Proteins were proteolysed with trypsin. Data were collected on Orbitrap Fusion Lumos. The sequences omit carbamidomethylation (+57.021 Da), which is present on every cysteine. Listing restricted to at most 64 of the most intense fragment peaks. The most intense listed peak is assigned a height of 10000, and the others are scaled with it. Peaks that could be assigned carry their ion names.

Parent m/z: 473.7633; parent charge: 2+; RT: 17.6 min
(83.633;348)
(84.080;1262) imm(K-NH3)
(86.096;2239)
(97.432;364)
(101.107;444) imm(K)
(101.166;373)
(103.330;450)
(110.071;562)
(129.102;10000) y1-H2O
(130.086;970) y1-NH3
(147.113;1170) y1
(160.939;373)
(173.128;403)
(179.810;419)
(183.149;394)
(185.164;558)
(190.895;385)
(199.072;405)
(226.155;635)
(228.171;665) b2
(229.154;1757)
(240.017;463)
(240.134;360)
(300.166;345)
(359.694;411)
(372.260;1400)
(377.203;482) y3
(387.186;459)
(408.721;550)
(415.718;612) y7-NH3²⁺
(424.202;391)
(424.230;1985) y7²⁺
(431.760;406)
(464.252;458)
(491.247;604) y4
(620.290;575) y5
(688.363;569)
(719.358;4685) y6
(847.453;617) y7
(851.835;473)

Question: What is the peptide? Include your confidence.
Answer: VKVENTEK, secure, 99%